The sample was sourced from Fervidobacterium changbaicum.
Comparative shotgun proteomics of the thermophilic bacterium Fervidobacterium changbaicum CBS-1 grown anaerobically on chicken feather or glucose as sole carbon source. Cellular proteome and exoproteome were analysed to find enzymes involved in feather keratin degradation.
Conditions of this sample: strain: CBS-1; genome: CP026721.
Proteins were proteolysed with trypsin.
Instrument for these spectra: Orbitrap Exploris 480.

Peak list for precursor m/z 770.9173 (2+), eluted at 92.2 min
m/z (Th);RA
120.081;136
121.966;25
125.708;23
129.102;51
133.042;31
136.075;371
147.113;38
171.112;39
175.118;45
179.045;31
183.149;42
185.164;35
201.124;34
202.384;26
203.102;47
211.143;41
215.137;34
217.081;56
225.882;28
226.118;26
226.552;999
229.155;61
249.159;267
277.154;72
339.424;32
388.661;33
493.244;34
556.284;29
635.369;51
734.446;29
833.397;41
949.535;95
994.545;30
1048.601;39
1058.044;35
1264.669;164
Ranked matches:
* IYSEVTNVFELVK	0.99
Modifications: none
Molecular formula: C72H113N15O22
Calculated mass: 1539.8185 Da
Mass error: +1.0 ppm
Backbone bonds with an ion: 6 of 12
Explained peaks:
136.075: imm. Y
249.159: a2
1264.669: y11
120.081: imm. F
949.535: y8
277.154: b2
229.155: y2-17
217.081: SE internal
129.102: y1-18
635.369: y5
1048.601: y9
147.113: y1
201.124: VT internal
734.446: y6